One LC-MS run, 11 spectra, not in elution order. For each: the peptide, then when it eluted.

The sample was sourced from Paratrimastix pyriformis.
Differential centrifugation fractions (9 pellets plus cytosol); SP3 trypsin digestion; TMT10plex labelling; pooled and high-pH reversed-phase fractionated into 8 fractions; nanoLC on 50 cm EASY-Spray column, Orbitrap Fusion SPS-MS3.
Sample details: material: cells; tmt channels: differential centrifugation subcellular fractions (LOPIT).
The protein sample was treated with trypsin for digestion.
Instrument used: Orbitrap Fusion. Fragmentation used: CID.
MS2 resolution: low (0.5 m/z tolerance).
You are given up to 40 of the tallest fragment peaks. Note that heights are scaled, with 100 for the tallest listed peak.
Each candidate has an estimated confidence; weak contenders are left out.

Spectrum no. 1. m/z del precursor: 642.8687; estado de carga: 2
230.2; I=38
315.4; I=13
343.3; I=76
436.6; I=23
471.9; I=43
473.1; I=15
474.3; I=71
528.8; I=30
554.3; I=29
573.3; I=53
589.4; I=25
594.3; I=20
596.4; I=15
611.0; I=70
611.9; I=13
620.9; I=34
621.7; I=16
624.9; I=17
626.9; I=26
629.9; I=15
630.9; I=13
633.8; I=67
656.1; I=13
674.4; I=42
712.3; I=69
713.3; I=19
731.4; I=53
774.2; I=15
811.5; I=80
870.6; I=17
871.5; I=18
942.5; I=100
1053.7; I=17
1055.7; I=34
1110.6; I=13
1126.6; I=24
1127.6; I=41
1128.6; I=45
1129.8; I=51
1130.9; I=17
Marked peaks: 554.3 y6, 712.3 y8 +TG, 811.5 y9 +V, 942.5 y10 +M, 471.9 y10++, 343.3 b1 +(+229.16)-L, 474.3 b2 +M, 573.3 b3 +V, 674.4 b4 +T, 731.4 b5 +G, 1053.7 b9, 1110.6 b10 +G, 594.3 y7-NH3, 315.4 a1, 633.8 p-H2O++, 713.3 y8 iso1
Likeliest peptide: (+229.16)-LMVTGPPGAGR [99%]
Eluted at 81.8 min

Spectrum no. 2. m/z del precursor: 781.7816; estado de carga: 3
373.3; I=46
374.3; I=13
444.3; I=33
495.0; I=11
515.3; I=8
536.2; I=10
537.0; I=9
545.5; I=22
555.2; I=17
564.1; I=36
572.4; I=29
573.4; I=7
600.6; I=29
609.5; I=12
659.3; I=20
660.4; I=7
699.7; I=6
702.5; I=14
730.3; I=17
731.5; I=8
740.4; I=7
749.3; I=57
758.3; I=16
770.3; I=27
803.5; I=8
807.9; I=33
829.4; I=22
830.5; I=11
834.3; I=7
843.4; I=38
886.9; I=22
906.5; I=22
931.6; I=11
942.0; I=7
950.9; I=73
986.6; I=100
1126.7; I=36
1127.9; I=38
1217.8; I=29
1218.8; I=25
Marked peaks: 373.3 y3 +PTR, 444.3 y4 +A, 572.4 y6 +GA, 659.3 y7 +S, 730.3 y8 +A, 829.4 y9 +V, 1126.7 y12 +PTV, 564.1 y12++, 702.5 b4, 803.5 b5 +T, 931.6 b6 +Q, 495.0 b7++ +G, 545.5 b8++ +T, 1217.8 b9 +Q, 609.5 b9++, 758.3 b12++ +PTV, 807.9 b13++ +V, 843.4 b14++ +A, 950.9 b17++ +SGA, 699.7 b11-H2O++, 374.3 y3 iso1, 573.4 y6 iso1, 660.4 y7 iso1, 830.5 y9 iso1, 1218.8 b9 iso1
Likeliest peptide: (+229.16)-LVIFTQGTQPTVVASGAAPTR [99%]
Eluted at 122.0 min

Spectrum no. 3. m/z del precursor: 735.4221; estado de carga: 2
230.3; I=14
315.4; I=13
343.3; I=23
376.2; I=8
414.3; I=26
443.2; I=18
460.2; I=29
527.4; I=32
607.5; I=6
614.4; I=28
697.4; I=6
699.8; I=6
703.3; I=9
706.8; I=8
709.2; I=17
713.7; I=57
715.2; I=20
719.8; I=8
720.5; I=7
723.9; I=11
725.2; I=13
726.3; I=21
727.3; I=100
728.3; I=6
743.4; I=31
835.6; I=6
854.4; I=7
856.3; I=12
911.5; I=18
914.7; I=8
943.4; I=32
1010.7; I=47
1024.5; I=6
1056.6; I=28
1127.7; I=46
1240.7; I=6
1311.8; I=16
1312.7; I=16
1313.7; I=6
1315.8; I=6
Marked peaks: 460.2 y4, 727.3 y7 +PAV, 856.3 y8 +E, 943.4 y9 +S, 1056.6 y10 +L, 1127.7 y11 +A, 343.3 b1 +(+229.16)-L, 414.3 b2 +A, 527.4 b3 +L, 614.4 b4 +S, 743.4 b5 +E, 911.5 b7 +PA, 1010.7 b8 +V, 443.2 y4-NH3, 725.2 b5-H2O, 315.4 a1, 726.3 p-H2O++, 728.3 y7 iso1
Likeliest peptide: (+229.16)-LALSEPAVPGMR [99%]
Eluted at 107.1 min

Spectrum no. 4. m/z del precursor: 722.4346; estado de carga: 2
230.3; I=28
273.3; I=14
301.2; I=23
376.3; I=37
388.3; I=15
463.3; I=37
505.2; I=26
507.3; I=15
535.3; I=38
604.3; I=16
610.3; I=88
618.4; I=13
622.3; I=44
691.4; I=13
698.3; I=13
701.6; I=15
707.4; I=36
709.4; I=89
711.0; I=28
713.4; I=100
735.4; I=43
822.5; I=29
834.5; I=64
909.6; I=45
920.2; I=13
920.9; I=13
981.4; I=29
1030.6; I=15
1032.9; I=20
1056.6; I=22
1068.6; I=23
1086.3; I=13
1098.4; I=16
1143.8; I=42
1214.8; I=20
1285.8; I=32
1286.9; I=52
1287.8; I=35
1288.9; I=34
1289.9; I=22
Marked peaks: 376.3 y1 +K(+229.16), 463.3 y2 +S, 610.3 y3 +F, 709.4 y4 +V, 822.5 y5 +I, 909.6 y6 +S, 1056.6 y7 +F, 1143.8 y8 +S, 301.2 b1 +(+229.16)-A, 388.3 b2 +S, 535.3 b3 +F, 622.3 b4 +S, 735.4 b5 +I, 834.5 b6 +V, 981.4 b7 +F, 1068.6 b8 +S, 691.4 y4-H2O, 604.3 b4-H2O, 273.3 a1, 507.3 a3, 713.4 p-H2O++
Likeliest peptide: (+229.16)-ASFSIVFSK(+229.16) [99%]
Eluted at 119.2 min

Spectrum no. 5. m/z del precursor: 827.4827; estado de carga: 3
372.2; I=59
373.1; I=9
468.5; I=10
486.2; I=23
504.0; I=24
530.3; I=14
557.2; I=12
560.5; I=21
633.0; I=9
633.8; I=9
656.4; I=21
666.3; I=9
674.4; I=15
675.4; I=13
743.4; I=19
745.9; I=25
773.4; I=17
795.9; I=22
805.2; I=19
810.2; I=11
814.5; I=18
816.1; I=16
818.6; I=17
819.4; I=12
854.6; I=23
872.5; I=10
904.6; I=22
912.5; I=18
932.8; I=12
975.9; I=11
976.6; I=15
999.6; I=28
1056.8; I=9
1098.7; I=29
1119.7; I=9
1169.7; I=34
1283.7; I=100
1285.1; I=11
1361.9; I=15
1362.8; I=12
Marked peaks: 530.3 y3 +PGK(+229.16), 674.4 y5 +GS, 872.5 y7 +VV, 633.0 y11++, 1361.9 y12 +P, 468.5 b7++, 504.0 b8++ +A, 1119.7 b9 +L, 560.5 b9++, 805.2 b14++, 854.6 b15++ +V, 932.8 b17++ +VG, 975.9 b18++ +S, 656.4 y5-H2O, 795.9 b14-H2O++, 666.3 b4 or b11++, 773.4 y6 or y14++, 1362.8 y12 iso1
Likeliest peptide: (+229.16)-VSHLGVLALPDGGYVVGSPGK(+229.16) [99%]
Eluted at 119.0 min

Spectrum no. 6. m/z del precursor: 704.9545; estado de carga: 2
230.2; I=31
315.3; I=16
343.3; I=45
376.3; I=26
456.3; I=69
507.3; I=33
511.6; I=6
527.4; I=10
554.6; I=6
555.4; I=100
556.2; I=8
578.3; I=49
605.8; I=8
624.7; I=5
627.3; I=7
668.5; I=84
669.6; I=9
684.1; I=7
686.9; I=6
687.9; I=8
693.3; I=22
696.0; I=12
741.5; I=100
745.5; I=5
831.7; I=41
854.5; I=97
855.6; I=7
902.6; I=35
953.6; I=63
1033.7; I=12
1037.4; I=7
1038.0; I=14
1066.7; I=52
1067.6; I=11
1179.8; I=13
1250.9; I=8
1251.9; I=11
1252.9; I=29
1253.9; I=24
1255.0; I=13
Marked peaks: 376.3 y1 +K(+229.16), 507.3 y2 +M, 578.3 y3 +A, 741.5 y4 +Y, 854.5 y5 +I, 953.6 y6 +V, 1066.7 y7 +L, 343.3 b1 +(+229.16)-L, 456.3 b2 +L, 555.4 b3 +V, 668.5 b4 +I, 831.7 b5 +Y, 902.6 b6 +A, 1033.7 b7 +M, 315.3 a1, 527.4 a3, 696.0 p-H2O++, 669.6 b4 iso1, 855.6 y5 iso1, 1067.6 y7 iso1
Likeliest peptide: (+229.16)-LLVIYAMK(+229.16) [99%]
Eluted at 133.3 min

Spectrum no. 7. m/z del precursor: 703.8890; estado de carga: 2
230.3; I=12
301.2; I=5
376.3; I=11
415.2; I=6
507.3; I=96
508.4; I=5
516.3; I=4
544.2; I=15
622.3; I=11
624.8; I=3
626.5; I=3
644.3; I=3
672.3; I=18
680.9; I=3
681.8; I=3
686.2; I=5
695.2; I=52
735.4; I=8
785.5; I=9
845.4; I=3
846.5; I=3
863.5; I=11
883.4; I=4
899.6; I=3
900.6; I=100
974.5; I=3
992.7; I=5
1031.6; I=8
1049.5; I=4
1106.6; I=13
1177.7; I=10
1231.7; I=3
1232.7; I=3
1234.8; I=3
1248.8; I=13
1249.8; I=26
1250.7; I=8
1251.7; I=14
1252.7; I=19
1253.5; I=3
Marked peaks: 376.3 y1 +K(+229.16), 507.3 y2 +M, 622.3 y3 +D, 735.4 y4 +L, 863.5 y5 +Q, 1106.6 y7 +NE, 301.2 b1 +(+229.16)-A, 415.2 b2 +N, 544.2 b3 +E, 672.3 b4 +Q, 785.5 b5 +L, 900.6 b6 +D, 1031.6 b7 +M, 846.5 y5-NH3, 974.5 y6-H2O, 883.4 b6-NH3, 516.3 a3, 644.3 a4, 695.2 p-H2O++, 508.4 y2 iso1
Likeliest peptide: (+229.16)-ANEQLDMK(+229.16) [99%]
Eluted at 68.3 min

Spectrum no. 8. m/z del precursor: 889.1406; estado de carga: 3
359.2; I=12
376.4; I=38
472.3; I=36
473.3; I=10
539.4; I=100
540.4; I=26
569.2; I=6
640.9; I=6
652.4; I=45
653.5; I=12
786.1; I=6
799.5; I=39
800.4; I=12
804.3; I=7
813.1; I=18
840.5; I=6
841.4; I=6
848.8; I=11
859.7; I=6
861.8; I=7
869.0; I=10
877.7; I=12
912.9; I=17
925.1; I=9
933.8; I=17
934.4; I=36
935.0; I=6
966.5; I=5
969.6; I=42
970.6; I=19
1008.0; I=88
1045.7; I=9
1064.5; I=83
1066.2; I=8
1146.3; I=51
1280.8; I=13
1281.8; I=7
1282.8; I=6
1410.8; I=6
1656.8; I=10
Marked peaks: 376.4 y1 +K(+229.16), 539.4 y2 +Y, 652.4 y3 +L, 799.5 y4 +F, 848.8 y12++, 359.2 b1 +(+229.16)-E, 472.3 b2 +L, 569.2 b3 +P, 840.5 b6 +PSS, 969.6 b7 +E, 1280.8 b10 +PDV, 640.9 b10++, 813.1 b13++ +EQS, 877.7 b14++ +E, 934.4 b15++ +L, 1008.0 b16++ +F, 1064.5 b17++ +L, 925.1 b15-H2O++, 473.3 b2 iso1, 540.4 y2 iso1, 653.5 y3 iso1, 970.6 b7 iso1, 1281.8 b10 iso1
Likeliest peptide: (+229.16)-ELPPSSEPDVEQSELFLYK(+229.16) [99%]
Eluted at 132.4 min

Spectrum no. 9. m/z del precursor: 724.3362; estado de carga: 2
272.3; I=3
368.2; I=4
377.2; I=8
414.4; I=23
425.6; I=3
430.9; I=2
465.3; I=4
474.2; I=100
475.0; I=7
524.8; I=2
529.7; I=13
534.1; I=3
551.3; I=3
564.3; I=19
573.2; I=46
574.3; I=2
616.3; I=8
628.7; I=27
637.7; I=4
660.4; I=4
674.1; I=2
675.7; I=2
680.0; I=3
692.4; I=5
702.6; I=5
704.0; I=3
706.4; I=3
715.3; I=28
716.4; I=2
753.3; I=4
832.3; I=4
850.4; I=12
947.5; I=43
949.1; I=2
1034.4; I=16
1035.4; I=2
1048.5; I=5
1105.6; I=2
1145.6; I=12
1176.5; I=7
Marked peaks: 272.3 y2 +PR, 414.4 y4 +AA, 616.3 y6 +SD, 753.3 y7 +H, 377.2 y7++, 850.4 y8 +P, 425.6 y8++, 947.5 y9 +P, 474.2 y9++, 1048.5 y10 +T, 1145.6 y11 +P, 573.2 y11++, 1034.4 b9, 1105.6 b10 +A, 1176.5 b11 +A, 368.2 y7-H2O++, 465.3 y9-H2O++, 564.3 y11-H2O++, 628.7 y12-H2O++ or b12-H2O++, 715.3 p-H2O++, 1035.4 b9 iso1
Likeliest peptide: (+42.01)-MEPTPPHSDAAPR [99%]
Eluted at 56.6 min

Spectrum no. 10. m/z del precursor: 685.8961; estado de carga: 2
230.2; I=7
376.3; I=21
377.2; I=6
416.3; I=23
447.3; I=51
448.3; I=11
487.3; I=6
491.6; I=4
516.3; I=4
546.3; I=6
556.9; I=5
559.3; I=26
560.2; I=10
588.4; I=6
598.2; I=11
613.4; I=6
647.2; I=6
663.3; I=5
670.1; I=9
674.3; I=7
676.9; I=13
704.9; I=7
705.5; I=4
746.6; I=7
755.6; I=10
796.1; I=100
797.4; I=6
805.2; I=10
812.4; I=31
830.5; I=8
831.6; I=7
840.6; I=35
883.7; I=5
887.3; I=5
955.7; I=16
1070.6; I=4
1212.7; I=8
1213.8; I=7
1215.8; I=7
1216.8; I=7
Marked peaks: 559.3 y5, 674.3 y6 +D, 955.7 y9 +APL, 1070.6 y10 +D, 416.3 b2 +(+229.16)-AD, 487.3 b3 +A, 812.4 b6 +PLD, 676.9 p-H2O++, 560.2 y5 iso1
Likeliest peptide: (+229.16)-ADAPLDALLSR [99%]
Eluted at 118.2 min

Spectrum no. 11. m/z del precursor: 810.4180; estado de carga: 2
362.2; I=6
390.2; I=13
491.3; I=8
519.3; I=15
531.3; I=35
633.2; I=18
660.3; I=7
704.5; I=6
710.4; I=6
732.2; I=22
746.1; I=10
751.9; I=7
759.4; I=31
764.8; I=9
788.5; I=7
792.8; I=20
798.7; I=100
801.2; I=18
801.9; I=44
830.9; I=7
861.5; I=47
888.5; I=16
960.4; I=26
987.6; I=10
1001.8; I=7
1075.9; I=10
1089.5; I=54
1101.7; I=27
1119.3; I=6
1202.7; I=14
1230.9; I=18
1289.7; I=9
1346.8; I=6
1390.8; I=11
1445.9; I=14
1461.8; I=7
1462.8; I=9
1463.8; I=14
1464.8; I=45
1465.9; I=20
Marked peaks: 531.3 y5, 660.3 y6 +E, 759.4 y7 +V, 888.5 y8 +E, 987.6 y9 +V, 1101.7 y10 +N, 1230.9 y11 +E, 390.2 b1 +(+229.16)-C(+57.02), 519.3 b2 +E, 633.2 b3 +N, 732.2 b4 +V, 861.5 b5 +E, 960.4 b6 +V, 1089.5 b7 +E, 1202.7 b8 +I, 1289.7 b9 +S, 1346.8 b10 +G, 1445.9 b11 +V, 362.2 a1, 491.3 a2, 704.5 a4, 801.2 p-H2O++
Likeliest peptide: (+229.16)-C(+57.02)ENVEVEISGVR [99%]
Eluted at 83.6 min